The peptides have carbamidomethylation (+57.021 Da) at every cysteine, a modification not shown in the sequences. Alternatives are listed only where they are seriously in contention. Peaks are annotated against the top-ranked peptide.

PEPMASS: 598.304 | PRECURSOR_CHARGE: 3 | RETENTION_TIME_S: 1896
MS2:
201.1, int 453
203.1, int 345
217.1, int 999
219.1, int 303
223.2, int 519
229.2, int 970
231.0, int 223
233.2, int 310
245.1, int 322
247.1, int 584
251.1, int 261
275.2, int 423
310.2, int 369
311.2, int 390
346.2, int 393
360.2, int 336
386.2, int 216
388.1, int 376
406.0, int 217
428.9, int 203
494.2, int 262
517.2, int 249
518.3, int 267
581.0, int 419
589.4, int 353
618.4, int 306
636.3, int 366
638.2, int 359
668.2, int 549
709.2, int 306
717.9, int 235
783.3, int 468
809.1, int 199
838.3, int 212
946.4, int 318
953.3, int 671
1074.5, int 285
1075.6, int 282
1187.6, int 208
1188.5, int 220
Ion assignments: {"275.2": "y2 +KK", "388.1": "y3 +L", "517.2": "y4 +E", "618.4": "y5 +T", "1074.5": "y9", "1187.6": "y10 +I", "668.2": "y11^2 +M[+15.9949]", "783.3": "y13^2 +MV", "229.2": "b2 +ID", "360.2": "b3 +M", "201.1": "a2"}
Top hit: IDMVM[+15.9949]INNNNTELKK - more likely than not; or IDM[+15.9949]VMINNNNTELKK - less likely
Neutral mass: 1791.890 Da

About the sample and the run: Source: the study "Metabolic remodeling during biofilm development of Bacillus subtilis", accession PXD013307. In terms of species, the sample is from Bacillus subtilis subsp. subtilis NCIB 3610 = ATCC 6051 = DSM 10. The sample: strain: NCIB 3610; material: pellicle biofilm cells; time: 28 h. enzyme=trypsin. Which fragmentation method? HCD. Fragments were measured at unit resolution, so match them within 0.5 m/z.